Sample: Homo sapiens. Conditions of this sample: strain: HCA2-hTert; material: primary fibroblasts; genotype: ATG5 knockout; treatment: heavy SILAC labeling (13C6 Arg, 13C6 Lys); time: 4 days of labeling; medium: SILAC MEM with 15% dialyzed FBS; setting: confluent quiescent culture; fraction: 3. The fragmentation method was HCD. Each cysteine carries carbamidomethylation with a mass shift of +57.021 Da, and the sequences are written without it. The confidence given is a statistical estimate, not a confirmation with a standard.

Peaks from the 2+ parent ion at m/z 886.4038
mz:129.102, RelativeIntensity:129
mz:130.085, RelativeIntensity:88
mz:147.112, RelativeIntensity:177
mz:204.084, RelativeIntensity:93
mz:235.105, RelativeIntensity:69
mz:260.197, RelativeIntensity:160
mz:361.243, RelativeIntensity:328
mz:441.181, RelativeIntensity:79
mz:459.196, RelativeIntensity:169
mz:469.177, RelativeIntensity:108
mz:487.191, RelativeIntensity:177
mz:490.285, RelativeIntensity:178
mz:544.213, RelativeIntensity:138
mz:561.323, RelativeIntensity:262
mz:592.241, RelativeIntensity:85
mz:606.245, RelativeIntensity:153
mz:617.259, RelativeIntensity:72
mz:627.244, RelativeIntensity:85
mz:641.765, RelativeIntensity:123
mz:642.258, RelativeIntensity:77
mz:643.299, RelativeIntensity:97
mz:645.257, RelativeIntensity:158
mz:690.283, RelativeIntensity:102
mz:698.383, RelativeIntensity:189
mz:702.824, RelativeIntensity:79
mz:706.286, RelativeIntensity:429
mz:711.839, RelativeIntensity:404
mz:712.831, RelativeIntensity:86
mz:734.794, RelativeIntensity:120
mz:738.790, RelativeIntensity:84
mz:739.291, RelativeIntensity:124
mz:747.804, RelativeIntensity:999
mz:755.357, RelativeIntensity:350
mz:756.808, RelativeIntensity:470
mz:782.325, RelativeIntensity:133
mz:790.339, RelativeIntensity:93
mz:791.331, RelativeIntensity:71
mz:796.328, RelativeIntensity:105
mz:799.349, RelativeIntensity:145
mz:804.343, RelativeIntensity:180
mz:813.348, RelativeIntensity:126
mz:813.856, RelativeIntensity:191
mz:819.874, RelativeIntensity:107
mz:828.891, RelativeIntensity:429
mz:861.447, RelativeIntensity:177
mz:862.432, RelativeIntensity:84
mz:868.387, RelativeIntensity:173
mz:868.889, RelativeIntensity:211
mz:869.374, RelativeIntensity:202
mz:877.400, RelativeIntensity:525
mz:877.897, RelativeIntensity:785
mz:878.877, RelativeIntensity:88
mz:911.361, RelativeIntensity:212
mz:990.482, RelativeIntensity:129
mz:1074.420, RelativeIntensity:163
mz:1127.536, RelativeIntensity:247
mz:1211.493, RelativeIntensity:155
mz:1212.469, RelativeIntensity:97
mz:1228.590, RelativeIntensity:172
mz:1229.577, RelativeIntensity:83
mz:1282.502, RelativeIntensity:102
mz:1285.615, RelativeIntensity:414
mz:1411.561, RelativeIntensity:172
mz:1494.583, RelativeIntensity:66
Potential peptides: {"N[Deamidated]FSHGTHEYHAETIK": "almost certain, 99%"}
PTMs: deamidation on N1
Formula: C78H110N22O26
Mass error: -1.8 ppm
Species: Homo sapiens
Precursor neutral mass: 1770.793 Da
Peak assignments:
* 129.10 = y1-H2O
* 130.09 = y1-NH3
* 147.11 = y1
* 235.11 = a2
* 260.20 = y2
* 361.24 = y3
* 459.20 = a4
* 469.18 = b4-H2O
* 487.19 = b4
* 490.29 = y4
* 544.21 = b5
* 561.32 = y5
* 606.25 = b10++
* 627.24 = b6-H2O
* 641.77 = b11++
* 645.26 = b6
* 698.38 = y6
* 706.29 = b12++
* 711.84 = y12++
* 747.80 = b13-H2O++
* 755.36 = y13++
* 756.81 = b13++
* 782.33 = b7
* 804.34 = b14-H2O++
* 813.35 = b14++
* 813.86 = b14++ iso1
* 819.87 = y14-H2O++
* 828.89 = y14++
* 861.45 = y7
* 877.40 = precursor-H2O++
* 877.90 = precursor-NH3++
* 911.36 = b8
* 990.48 = y8
* 1074.42 = b9
* 1127.54 = y9
* 1211.49 = b10
* 1228.59 = y10
* 1285.62 = y11
* 1411.56 = b12
* 1494.58 = b13-H2O